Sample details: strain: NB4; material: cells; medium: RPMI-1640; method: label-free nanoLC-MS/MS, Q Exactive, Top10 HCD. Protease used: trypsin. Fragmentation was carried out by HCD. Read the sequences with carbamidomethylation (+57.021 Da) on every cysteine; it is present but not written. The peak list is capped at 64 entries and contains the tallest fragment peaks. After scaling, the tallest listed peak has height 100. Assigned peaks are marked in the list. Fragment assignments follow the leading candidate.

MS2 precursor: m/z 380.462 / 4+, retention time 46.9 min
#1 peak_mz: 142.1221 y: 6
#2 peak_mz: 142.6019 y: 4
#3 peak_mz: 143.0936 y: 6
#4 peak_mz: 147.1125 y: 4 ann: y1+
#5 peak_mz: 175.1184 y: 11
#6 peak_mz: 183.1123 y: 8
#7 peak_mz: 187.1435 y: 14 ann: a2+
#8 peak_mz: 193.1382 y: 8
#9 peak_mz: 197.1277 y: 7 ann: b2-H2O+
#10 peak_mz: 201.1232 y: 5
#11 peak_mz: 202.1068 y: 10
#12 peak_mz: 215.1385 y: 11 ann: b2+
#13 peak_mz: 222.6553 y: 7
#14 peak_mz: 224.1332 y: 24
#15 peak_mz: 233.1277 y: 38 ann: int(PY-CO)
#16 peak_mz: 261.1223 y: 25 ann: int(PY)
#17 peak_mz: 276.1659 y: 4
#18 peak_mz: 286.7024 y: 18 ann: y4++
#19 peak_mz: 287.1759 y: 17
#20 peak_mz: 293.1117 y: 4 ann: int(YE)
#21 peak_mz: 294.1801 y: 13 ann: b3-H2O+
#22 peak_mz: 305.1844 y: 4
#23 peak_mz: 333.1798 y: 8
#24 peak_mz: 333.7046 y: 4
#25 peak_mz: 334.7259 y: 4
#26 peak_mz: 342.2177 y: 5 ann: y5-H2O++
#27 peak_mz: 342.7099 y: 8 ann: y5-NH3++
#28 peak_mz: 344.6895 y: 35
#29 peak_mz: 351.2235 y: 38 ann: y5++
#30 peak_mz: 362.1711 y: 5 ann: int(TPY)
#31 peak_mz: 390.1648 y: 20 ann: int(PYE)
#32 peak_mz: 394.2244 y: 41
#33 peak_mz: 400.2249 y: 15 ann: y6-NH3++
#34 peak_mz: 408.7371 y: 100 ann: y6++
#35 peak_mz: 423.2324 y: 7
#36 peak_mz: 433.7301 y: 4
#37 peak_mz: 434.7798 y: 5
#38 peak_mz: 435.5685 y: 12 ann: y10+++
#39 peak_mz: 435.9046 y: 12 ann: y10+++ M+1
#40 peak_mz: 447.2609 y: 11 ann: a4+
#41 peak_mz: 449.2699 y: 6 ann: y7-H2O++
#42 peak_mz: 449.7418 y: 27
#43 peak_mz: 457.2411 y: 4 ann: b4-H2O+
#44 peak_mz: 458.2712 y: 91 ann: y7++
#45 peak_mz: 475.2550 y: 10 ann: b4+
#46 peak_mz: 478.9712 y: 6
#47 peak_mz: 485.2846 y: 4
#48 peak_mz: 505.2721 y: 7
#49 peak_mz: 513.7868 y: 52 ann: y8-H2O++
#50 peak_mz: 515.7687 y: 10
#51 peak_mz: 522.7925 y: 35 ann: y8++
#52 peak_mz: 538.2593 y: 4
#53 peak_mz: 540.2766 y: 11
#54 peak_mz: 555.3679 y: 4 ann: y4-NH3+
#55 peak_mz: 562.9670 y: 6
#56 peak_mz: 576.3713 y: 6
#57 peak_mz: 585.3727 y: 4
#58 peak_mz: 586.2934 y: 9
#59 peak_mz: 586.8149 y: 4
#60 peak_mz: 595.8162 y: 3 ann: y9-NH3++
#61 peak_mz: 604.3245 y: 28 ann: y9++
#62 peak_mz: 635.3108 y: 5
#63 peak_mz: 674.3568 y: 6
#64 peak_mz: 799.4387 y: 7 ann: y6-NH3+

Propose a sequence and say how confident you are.
* LTPYEVDELRRK (confidence 0.99)

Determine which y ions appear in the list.
y1, y4, y5, y6, y7, y8, y9 and y10.

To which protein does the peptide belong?
Probable ATP-dependent RNA helicase DDX17 (DDX17, Q92841), residues 144 to 155.

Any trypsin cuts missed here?
No cut occurred after R10 and R11, so the count is 2.

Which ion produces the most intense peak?
Peak at m/z 408.7371, assigned y6++: the last 6 residues (DELRRK), charge 2+.